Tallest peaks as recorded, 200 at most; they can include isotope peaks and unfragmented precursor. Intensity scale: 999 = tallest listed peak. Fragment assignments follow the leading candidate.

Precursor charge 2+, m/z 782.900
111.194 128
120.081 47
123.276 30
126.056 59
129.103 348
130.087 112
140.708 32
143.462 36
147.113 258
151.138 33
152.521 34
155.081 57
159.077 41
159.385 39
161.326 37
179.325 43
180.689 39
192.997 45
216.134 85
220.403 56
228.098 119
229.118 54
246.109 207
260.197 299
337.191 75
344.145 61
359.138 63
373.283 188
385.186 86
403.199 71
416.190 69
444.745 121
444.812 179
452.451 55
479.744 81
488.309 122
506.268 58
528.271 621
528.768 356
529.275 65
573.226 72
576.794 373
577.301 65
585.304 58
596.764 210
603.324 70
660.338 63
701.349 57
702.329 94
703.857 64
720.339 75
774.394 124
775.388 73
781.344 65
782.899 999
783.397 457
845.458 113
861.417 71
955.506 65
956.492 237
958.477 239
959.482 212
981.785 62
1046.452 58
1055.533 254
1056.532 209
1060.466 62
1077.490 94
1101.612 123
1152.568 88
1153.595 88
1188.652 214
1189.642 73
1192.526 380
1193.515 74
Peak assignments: 147.113 -> y_1, 260.197 -> y_2, 373.283 -> y_3, 488.309 -> y_4, 603.324 -> y_5, 845.458 -> y_7, 1101.612 -> y_9, 1188.652 -> y_10, 660.338 -> y_11^2, 703.857 -> y_12^2, 159.077 -> b_2, 246.109 -> b_3, 720.339 -> b_7, 1077.490 -> b_10, 1192.526 -> b_11, 596.764 -> b_11^2, 129.103 -> y_1-18, 130.087 -> y_1-17, 955.506 -> y_8-18, 956.492 -> y_8-17, 228.098 -> b_3-18, 359.138 -> b_4-18, 702.329 -> b_7-18, 416.190 -> b_8-18^2, 1060.466 -> b_10-17, 774.394 -> p-17^2, 782.899 -> p^2, 216.134 -> int(SK), 229.118 -> int(LD), 344.145 -> int(LDD), 783.397 -> p^2 13C
Best hit: TGSMSKQELDDILK (confidence 99%)
Molecular formula: C65H113N17O25S; Monoisotopic mass: 1563.7814 Da; Backbone bonds with an ion: 10 of 13

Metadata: This sample is of Homo sapiens origin. The protein sample was treated with trypsin for digestion. The fragmentation method was HCD.